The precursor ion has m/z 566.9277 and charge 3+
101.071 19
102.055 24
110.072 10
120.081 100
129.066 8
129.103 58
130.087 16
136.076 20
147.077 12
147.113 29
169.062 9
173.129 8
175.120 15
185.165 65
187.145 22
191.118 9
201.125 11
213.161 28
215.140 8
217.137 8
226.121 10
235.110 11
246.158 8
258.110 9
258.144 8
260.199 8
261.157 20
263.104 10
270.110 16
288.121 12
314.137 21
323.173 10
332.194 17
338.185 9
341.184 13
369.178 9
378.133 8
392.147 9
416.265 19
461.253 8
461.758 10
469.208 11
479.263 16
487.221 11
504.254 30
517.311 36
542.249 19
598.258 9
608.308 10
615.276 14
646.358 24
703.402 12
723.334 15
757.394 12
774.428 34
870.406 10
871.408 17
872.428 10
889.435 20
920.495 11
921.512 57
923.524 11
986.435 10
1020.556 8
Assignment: DNKEQVDFDEFANK
P(correct): 99%
Modified residues: none | Calculated mass: 1697.7533 Da | Precursor mass error: +4.7 ppm | Backbone bonds with an ion: 9 of 13 | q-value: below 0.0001 | Measured neutral mass: 1697.761 Da
Peak labels:
147.11 → y1
261.16 → y2
332.19 → y3
479.26 → y4
608.31 → y5
723.33 → y6
870.41 → y7
487.22 → b4
615.28 → b5
129.10 → y1-H2O
130.09 → y1-NH3
461.25 → y4-H2O
469.21 → b4-H2O
235.11 → b4-H2O++
378.13 → internal DFD
392.15 → internal FDE
101.07 → immonium Q
102.06 → immonium E
120.08 → immonium F

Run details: Derived from Saccharomyces cerevisiae. The peptides come from proteins digested with trypsin. Which fragmentation method? HCD.